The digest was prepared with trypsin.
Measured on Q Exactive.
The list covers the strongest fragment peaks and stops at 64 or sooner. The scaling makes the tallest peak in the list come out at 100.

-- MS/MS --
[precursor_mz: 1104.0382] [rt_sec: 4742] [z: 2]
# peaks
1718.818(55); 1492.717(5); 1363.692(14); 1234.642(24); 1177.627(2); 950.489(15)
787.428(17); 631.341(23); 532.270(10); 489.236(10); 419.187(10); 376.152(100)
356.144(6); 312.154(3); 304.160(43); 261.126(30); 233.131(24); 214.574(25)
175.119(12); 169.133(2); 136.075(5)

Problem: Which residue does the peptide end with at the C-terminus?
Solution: R (arginine).

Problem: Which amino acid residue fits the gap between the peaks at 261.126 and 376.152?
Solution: They sit 115.026 apart, and that matches aspartate (D) (residue mass 115.027).

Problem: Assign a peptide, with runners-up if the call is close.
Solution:
1. M[Oxidation]IDLPEEEGGGLYGVVIDER, 0.99

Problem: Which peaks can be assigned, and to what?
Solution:
136.075 → imm Y
175.119 → y1
233.131 → a2
261.126 → b2
304.160 → y2
312.154 → b3-CH4SO
356.144 → int(PEE)
376.152 → b3
419.187 → y3
489.236 → b4
532.270 → y4
631.341 → y5
787.428 → y7
950.489 → y8
1177.627 → y11
1234.642 → y12
1363.692 → y13
1492.717 → y14
1718.818 → y16

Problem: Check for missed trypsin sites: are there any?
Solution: No site was missed.

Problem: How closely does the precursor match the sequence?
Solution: The computed m/z is 1104.0305; the error is therefore +7.0 ppm.

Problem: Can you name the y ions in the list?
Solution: y1, y2, y3, y4, y5, y7, y8, y11, y12, y13, y14 and y16.

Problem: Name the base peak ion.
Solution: The peak at m/z 376.152 is b3: the first 3 residues (MID), charge 1+.